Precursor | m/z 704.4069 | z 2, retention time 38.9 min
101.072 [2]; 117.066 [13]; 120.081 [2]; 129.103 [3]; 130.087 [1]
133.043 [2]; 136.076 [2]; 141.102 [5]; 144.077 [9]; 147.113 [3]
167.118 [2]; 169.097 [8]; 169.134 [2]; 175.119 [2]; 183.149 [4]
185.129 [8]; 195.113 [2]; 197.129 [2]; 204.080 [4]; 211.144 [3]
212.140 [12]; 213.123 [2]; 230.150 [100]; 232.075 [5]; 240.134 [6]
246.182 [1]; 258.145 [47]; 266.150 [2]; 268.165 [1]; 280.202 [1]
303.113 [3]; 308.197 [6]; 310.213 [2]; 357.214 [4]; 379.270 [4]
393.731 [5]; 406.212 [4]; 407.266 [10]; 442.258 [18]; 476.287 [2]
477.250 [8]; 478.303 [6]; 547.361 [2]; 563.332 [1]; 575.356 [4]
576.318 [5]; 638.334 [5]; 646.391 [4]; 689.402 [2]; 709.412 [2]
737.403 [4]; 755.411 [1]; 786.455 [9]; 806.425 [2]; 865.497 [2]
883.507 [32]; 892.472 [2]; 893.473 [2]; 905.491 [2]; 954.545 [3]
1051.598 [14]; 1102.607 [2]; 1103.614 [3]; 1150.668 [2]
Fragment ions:
mz,ion
117.066,a1
129.103,y1-H2O
130.087,y1-NH3
133.043,immonium C(cam)
141.102,internal PA-CO
147.113,y1
167.118,internal PP-CO
169.097,internal PA
169.134,internal VP-CO
183.149,internal PL-CO
195.113,internal PP
197.129,internal VP
204.080,internal AC(cam)-CO
211.144,internal PL
230.150,a2
232.075,internal AC(cam)
240.134,b2-H2O
246.182,y2
258.145,b2
266.150,internal PAP
268.165,internal VPA
308.197,internal PPL
310.213,internal IVP
357.214,b3
393.731,y7^2+
406.212,y3
407.266,internal PPLV
442.258,y8^2+
476.287,internal PAPPL
477.250,y4
478.303,internal PPLVA
575.356,internal PAPPLV
576.318,y5
638.334,internal PPLVAC(cam)
689.402,y6
786.455,y7
883.507,y8
954.545,y9
1051.598,y10
1150.668,y11
Proposed sequence: (cam)-SIVPAPPLVAC(cam)VK (0.70)

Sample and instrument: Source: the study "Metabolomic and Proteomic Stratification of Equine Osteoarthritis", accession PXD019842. The specimen is from Equus caballus. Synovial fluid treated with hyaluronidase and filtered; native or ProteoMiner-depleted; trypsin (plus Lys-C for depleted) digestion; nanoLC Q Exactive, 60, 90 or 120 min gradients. The enzyme used for digestion was trypsin. Which instrument? Q Exactive.